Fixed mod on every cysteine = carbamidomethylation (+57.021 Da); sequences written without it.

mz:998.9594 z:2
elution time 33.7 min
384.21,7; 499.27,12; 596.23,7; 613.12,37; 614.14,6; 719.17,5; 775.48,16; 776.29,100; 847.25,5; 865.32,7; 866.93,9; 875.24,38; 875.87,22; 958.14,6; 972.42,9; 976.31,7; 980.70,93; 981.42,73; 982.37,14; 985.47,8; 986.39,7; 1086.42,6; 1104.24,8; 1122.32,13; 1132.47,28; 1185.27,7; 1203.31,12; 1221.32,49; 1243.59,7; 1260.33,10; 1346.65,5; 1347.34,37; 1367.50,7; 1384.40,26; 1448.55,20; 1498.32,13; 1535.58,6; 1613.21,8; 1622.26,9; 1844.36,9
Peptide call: VFQSSTSQEQVYNDCAK(+6) (very strong, 99%)
PTMs: a heavy SILAC label on K17 | Chemical formula: C77[13C]6H127N23O32S | Monoisotopic mass: 1995.8939 Da | Precursor error: +5.2 ppm | Backbone bonds with an ion: 13 of 16 | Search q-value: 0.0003 | Taxon: Mus musculus
Annotation:
y3	384.21
y4	499.27
y5	613.12
y6	776.29
y7	875.24
y9	1132.47
y10	1260.33
y11	1347.34
y12	1448.55
y13	1535.58
y14	1622.26
y15^2	875.87
b8	865.32
b10	1122.32
b11	1221.32
b12	1384.40
b13	1498.32
b16	1844.36
y5-NH3	596.23
y8-H2O	985.47
y15-H2O^2	866.93
b7-H2O	719.17
b8-H2O	847.25
b9-H2O	976.31
b10-H2O	1104.24
b11-H2O	1203.31
b12-NH3	1367.50
y5 M+1	614.14

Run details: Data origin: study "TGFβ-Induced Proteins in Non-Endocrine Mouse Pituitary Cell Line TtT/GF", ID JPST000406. The sample was prepared from Mus musculus. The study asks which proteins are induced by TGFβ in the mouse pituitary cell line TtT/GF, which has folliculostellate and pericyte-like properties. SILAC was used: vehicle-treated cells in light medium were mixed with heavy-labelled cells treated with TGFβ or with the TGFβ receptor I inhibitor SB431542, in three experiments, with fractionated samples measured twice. The sample: strain: TtT/GF; material: cultured cells; silac mix: vehicle (light) and SB431542 TGFβ receptor I inhibitor (heavy); fraction: fraction 3. Digestion enzyme: trypsin. Instrument | LTQ Orbitrap. MS2 resolution: low (0.5 m/z tolerance).